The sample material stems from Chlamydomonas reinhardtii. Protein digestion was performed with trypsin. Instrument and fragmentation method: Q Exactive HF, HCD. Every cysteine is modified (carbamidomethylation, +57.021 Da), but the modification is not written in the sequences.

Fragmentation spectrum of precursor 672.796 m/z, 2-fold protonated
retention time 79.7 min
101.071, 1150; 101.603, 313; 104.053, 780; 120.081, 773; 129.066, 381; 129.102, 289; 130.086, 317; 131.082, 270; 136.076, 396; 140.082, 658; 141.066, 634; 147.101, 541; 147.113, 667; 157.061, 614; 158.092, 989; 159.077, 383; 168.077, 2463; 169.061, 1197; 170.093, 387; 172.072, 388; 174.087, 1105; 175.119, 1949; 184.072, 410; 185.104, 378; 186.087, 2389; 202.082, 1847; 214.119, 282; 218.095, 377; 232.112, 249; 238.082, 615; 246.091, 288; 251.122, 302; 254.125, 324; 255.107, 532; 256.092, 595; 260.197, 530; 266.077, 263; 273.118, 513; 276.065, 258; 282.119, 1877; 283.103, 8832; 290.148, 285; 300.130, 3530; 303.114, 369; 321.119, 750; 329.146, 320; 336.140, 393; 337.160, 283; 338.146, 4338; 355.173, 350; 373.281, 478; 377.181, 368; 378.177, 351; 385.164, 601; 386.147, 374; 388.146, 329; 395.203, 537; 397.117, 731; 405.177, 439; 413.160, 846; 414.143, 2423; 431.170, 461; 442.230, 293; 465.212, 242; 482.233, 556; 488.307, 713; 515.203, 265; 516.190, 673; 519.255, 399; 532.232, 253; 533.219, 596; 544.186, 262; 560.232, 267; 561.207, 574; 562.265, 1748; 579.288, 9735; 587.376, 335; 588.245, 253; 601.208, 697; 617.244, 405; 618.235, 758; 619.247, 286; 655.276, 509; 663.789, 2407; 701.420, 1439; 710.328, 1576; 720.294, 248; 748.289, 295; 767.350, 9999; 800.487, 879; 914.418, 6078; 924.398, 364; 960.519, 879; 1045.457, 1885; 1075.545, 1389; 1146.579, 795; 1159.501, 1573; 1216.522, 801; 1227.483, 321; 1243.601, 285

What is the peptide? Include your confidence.
QGNMFGMPSGYR (confidence 0.99)

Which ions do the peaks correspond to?
101.071 -> a1, 104.053 -> immonium M, 120.081 -> immonium F, 136.076 -> immonium Y, 158.092 -> a2, 168.077 -> b2-H2O, 169.061 -> b2-NH3, 172.072 -> GN internal, 175.119 -> y1, 186.087 -> b2, 218.095 -> NM-CO internal, 246.091 -> NM internal, 282.119 -> b3-H2O, 283.103 -> b3-NH3, 300.130 -> b3, 303.114 -> GNM internal, 336.140 -> MFG internal, 378.177 -> y3-NH3, 395.203 -> y3, 405.177 -> PSGY internal, 413.160 -> b4-H2O, 414.143 -> b4-NH3, 431.170 -> b4, 465.212 -> y4-NH3, 482.233 -> y4, 560.232 -> b5-H2O, 561.207 -> b5-NH3, 562.265 -> y5-NH3, 579.288 -> y5, 617.244 -> b6-H2O, 618.235 -> b6-NH3, 663.789 -> precursor-H2O^2+, 710.328 -> y6, 748.289 -> b7-H2O, 767.350 -> y7, 914.418 -> y8, 1045.457 -> y9, 1159.501 -> y10, 1216.522 -> y11

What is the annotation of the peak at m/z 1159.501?
m/z 1159.501 is y10: the last 10 residues (NMFGMPSGYR), charge 1+.